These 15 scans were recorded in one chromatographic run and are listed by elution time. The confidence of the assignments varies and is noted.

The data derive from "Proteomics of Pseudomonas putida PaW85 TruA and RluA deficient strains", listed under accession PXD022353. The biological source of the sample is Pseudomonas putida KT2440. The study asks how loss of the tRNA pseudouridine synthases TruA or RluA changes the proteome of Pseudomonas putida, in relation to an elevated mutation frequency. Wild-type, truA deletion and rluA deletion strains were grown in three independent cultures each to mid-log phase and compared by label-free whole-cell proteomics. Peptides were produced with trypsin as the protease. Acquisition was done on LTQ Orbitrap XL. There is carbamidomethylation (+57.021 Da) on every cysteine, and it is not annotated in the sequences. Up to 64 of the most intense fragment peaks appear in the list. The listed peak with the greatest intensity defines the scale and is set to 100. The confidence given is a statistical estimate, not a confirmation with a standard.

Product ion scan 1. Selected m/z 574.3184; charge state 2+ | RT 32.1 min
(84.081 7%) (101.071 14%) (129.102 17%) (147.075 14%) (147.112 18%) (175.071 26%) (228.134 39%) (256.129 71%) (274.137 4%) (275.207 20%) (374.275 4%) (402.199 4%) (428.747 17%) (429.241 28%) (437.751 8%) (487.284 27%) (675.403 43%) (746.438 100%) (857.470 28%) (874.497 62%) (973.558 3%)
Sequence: SSVQATAEVKK 99%
Mods: none; Explained intensity: 100%; Organism: Pseudomonas putida
Marked peaks: 147.112 [y1], 275.207 [y2], 374.275 [y3], 675.403 [y6], 746.438 [y7], 874.497 [y8], 437.751 [y8^2], 973.558 [y9], 487.284 [y9^2], 175.071 [b2], 274.137 [b3], 402.199 [b4], 129.102 [y1-H2O], 857.470 [y8-NH3], 428.747 [y8-H2O^2], 429.241 [y8-NH3^2], 256.129 [b3-H2O], 147.075 [a2], 228.134 [VQ internal], 84.081 [immonium K-NH3], 101.071 [immonium Q]

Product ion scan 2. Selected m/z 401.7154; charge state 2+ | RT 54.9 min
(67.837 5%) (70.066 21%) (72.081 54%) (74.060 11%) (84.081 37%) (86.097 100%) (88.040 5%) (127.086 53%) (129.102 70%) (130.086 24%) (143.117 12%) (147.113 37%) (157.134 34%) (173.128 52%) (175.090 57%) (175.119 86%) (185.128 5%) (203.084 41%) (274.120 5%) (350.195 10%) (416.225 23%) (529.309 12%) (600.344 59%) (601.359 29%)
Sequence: AMALSPGR 99%
Mods: none; Explained intensity: 53%; Organism: Pseudomonas putida
Marked peaks: 175.119 [y1], 416.225 [y4], 529.309 [y5], 600.344 [y6], 203.084 [b2], 274.120 [b3], 175.090 [a2], 157.134 [AL-CO internal], 185.128 [AL internal], 70.066 [immonium P], 86.097 [immonium L/I]

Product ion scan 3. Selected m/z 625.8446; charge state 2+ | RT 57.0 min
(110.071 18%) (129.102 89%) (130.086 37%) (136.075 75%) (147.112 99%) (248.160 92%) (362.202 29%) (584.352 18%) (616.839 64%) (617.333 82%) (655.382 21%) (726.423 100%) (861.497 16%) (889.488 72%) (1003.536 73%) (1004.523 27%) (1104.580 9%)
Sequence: GRTIGVAAYNTK 99%
Mods: none; Explained intensity: 95%; Organism: Pseudomonas putida
Marked peaks: 147.112 [y1], 248.160 [y2], 362.202 [y3], 584.352 [b6], 655.382 [b7], 726.423 [b8], 889.488 [b9], 1003.536 [b10], 1104.580 [b11], 129.102 [y1-H2O], 130.086 [y1-NH3], 861.497 [a9], 616.839 [precursor-H2O^2], 617.333 [precursor-NH3^2], 136.075 [immonium Y]

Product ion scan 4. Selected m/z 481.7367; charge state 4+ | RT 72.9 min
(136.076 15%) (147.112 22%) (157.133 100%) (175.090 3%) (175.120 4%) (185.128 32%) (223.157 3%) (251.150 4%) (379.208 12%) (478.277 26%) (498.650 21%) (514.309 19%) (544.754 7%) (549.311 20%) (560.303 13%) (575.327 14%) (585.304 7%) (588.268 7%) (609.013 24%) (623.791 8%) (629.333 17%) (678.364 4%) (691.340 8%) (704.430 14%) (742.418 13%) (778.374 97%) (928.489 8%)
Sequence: HLAGVAEASCGELDGGRPK 99%
Mods: only the fixed ones; Explained intensity: 33%; Organism: Pseudomonas putida
Marked peaks: 147.112 [y1], 514.309 [y5], 629.333 [y6], 742.418 [y7], 928.489 [y9], 544.754 [y10^2], 588.268 [y11^2], 623.791 [y12^2], 251.150 [b2], 379.208 [b4], 478.277 [b5], 549.311 [b6], 678.364 [b7], 223.157 [a2]

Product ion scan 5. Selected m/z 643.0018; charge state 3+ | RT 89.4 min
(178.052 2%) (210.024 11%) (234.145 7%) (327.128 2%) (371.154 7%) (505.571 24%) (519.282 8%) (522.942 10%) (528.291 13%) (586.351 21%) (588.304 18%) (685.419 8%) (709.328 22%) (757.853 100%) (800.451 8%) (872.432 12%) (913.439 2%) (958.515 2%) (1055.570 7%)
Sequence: LKVNAGCEPGTDVGPVVSK 90%
Mods: only the fixed ones; Explained intensity: 33%; Organism: Pseudomonas putida
Marked peaks: 234.145 [y2], 586.351 [y6], 685.419 [y7], 800.451 [y8], 958.515 [y10], 1055.570 [y11], 528.291 [y11^2], 872.432 [b8], 519.282 [y11-H2O^2], 371.154 [PGTD internal]

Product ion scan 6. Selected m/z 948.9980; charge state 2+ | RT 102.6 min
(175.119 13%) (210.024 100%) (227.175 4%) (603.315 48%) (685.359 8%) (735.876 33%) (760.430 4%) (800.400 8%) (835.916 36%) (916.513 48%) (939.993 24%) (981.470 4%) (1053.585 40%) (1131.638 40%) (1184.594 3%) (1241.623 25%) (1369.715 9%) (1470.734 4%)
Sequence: LIAETGAGMHGVATATVAAR 85%
Mods: none; Explained intensity: 57%; Organism: Pseudomonas putida
Marked peaks: 175.119 [y1], 760.430 [y8], 916.513 [y10], 1053.585 [y11], 1241.623 [y13], 1369.715 [y15], 685.359 [y15^2], 1470.734 [y16], 735.876 [y16^2], 800.400 [y17^2], 835.916 [y18^2], 227.175 [b2], 981.470 [b10], 939.993 [precursor-H2O^2]

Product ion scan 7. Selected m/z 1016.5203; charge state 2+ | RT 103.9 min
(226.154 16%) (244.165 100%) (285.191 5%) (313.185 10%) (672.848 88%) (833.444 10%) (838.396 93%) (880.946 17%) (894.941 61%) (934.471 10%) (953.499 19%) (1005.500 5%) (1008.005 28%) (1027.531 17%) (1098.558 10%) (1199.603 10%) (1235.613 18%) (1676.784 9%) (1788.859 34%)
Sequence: AAGLLNEQHAGHSFGANIPK 90%
Mods: none; Explained intensity: 80%; Organism: Pseudomonas putida
Marked peaks: 244.165 [y2], 833.444 [y8], 1027.531 [y10], 1098.558 [y11], 1235.613 [y12], 313.185 [b4], 934.471 [b9], 1005.500 [b10], 1199.603 [b12], 838.396 [b17^2], 1788.859 [b18], 894.941 [b18^2], 226.154 [y2-H2O], 953.499 [y9-NH3], 285.191 [a4], 1008.005 [precursor-NH3^2]

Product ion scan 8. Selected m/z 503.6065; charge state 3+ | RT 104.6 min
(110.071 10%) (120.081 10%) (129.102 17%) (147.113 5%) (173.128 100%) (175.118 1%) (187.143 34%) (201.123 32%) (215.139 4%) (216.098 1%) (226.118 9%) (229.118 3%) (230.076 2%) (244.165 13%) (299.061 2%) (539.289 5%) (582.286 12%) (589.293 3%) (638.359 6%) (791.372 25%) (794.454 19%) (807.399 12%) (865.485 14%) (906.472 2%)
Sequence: SLLDNTAGVVHGTPK 99%
Mods: none; Explained intensity: 68%; Organism: Pseudomonas putida
Marked peaks: 147.113 [y1], 244.165 [y2], 539.289 [y5], 638.359 [y6], 794.454 [y8], 865.485 [y9], 201.123 [b2], 129.102 [y1-H2O], 589.293 [y12-H2O^2], 173.128 [a2], 216.098 [NT internal], 229.118 [LD internal], 230.076 [DN internal], 110.071 [immonium H]

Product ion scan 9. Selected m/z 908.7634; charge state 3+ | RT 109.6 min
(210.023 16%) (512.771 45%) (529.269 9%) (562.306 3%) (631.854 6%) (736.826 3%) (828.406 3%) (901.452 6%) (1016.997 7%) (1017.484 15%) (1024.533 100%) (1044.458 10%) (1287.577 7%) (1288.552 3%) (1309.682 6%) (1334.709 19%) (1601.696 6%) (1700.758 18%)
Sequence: EQTWRDEVNEQGEVPVMEHAGKR 90%
Mods: none; Explained intensity: 71%; Organism: Pseudomonas putida
Marked peaks: 828.406 [y7], 1024.533 [y9], 512.771 [y9^2], 562.306 [y10^2], 1309.682 [y12], 1044.458 [b8], 1287.577 [b10], 736.826 [b12^2], 1601.696 [b13], 1700.758 [b14]

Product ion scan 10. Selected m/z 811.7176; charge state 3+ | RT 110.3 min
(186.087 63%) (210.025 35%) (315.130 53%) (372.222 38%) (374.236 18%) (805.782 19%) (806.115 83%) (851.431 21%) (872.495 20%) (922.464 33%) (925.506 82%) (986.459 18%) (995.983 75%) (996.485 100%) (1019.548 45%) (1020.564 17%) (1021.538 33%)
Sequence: NAEQPDDKNDWVVAHDLNPQK 90%
Mods: none; Explained intensity: 55%; Organism: Pseudomonas putida
Marked peaks: 372.222 [y3], 851.431 [y7], 922.464 [y8], 1021.538 [y9], 995.983 [y17^2], 186.087 [b2], 315.130 [b3], 996.485 [y17^2 iso1]

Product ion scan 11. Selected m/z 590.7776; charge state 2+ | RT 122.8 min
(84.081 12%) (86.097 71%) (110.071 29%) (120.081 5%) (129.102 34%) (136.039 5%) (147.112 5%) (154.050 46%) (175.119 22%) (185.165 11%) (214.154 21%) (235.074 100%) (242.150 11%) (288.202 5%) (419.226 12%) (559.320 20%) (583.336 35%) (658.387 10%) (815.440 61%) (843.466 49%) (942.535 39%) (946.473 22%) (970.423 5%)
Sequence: SM(ox)MPWISANK 90%
Mods: oxidation on M2; Explained intensity: 50%; Organism: Pseudomonas putida
Marked peaks: 147.112 [y1], 419.226 [y4], 815.440 [y7], 946.473 [y8], 235.074 [b2], 129.102 [y1-H2O], 84.081 [immonium K-NH3], 86.097 [immonium L/I]

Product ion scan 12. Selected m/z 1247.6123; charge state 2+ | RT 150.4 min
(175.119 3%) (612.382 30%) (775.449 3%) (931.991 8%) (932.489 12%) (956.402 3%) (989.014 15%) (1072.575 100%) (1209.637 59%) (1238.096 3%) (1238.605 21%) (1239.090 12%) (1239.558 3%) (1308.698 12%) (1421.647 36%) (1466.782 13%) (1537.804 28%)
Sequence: VMNGDNPLDASAVHPEAYPLVQR selected as M+1 90%
Mods: none; Explained intensity: 96%
Marked peaks: 175.119 [y1], 612.382 [y5], 775.449 [y6], 1072.575 [y9], 1209.637 [y10], 1308.698 [y11], 1466.782 [y13], 1537.804 [y14], 931.991 [y17^2], 989.014 [y18^2], 956.402 [b9], 1421.647 [b14], 1238.096 [precursor-H2O^2], 1238.605 [precursor-NH3^2], 932.489 [y17^2 iso1]

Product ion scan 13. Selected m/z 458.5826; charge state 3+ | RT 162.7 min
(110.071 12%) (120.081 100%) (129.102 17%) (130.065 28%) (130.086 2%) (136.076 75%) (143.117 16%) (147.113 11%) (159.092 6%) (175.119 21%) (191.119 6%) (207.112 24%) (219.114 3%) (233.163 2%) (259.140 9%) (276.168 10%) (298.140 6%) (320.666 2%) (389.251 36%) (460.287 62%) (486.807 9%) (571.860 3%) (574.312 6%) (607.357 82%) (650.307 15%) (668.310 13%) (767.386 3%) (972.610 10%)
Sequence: GLHSSWVFAITR 99%
Mods: none; Explained intensity: 67%; Organism: Pseudomonas putida
Marked peaks: 175.119 [y1], 276.168 [y2], 389.251 [y3], 460.287 [y4], 607.357 [y5], 668.310 [b6], 767.386 [b7], 259.140 [y2-NH3], 650.307 [b6-H2O], 143.117 [a2], 191.119 [FA-CO internal], 219.114 [FA internal], 110.071 [immonium H], 120.081 [immonium F], 159.092 [immonium W]

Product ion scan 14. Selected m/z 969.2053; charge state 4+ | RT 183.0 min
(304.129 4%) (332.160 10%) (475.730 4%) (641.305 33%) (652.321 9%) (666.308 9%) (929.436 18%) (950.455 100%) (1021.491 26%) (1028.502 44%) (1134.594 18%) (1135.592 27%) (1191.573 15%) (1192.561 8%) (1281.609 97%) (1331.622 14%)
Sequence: FLHVSTDEVYGTLGPNDPAFTETTPYAPNSPYSASK 60%
Marked peaks: 652.321 [y6], 950.455 [y9], 475.730 [y9^2], 1021.491 [y10], 1281.609 [y12], 641.305 [y12^2], 929.436 [b8], 1028.502 [b9], 1191.573 [b10], 1331.622 [b12-H2O], 666.308 [b12-H2O^2], 332.160 [PYA internal]

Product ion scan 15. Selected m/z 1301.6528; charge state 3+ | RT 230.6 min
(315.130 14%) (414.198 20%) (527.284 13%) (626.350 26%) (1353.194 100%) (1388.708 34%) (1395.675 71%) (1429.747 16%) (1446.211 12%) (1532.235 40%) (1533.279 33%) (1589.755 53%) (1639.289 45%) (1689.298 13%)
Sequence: LVGEQVVDGDDAPGTLTFSGISVLHPALFEGCQAGAFK 60%
Marked peaks: 1395.675 [y13], 1353.194 [y26^2], 1388.708 [y27^2], 1446.211 [y28^2], 1532.235 [y30^2], 1589.755 [y31^2], 1639.289 [y32^2], 527.284 [b5], 626.350 [b6], 1533.279 [b30^2], 315.130 [GEQ internal], 414.198 [VGEQ internal]